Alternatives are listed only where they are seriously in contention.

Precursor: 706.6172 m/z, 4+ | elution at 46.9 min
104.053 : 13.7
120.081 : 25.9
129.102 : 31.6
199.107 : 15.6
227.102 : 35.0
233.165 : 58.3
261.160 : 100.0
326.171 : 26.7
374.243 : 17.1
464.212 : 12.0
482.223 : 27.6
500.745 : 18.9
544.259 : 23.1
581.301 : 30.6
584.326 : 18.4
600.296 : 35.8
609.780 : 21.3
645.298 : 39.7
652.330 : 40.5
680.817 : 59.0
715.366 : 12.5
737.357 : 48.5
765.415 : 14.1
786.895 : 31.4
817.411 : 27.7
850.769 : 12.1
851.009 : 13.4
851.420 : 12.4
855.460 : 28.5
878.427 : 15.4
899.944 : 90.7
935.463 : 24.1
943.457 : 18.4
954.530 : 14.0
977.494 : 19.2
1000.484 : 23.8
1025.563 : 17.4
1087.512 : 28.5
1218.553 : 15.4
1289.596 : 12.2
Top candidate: LFIPGPTEVAPEVLAAMSGPMMGHRSK (near certain)
Modifications: none | Chemical formula: C125H203N33O35S3 | Explained intensity: 86% | Cleavages seen: 16 of 26 | Species: Akkermansia muciniphila | Precursor neutral mass: 2822.440 Da | Residues whose order the peaks leave open: L1-F2, P4-E8, P20-M21, G23-K27
Annotated peaks: 584.326 y5 | 715.366 y6 | 943.457 y8 | 1000.484 y9 | 500.745 y9^2 | 1087.512 y10 | 544.259 y10^2 | 1218.553 y11 | 609.780 y11^2 | 1289.596 y12 | 645.298 y12^2 | 680.817 y13^2 | 737.357 y14^2 | 786.895 y15^2 | 851.420 y16^2 | 899.944 y17^2 | 600.296 y17^3 | 935.463 y18^2 | 817.411 y24^3 | 261.160 b2 | 374.243 b3 | 855.460 b8 | 954.530 b9 | 1025.563 b10 | 129.102 y1-H2O | 233.165 a2 | 199.107 int(PT) | 227.102 int(PE) | 326.171 int(PEV) | 482.223 int(PGPTE) | 104.053 Imm-M | 120.081 Imm-F

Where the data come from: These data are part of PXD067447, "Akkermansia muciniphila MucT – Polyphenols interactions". The analysed material came from Akkermansia muciniphila ATCC BAA-835. Experimental condition: strain: MucT (ATCC BAA-835); material: cells; medium: basal medium; treatment: vehicle control; time: 21 h. Protein digestion was performed with trypsin. Peptides were fragmented with HCD and the spectra were recorded on Orbitrap Exploris 480.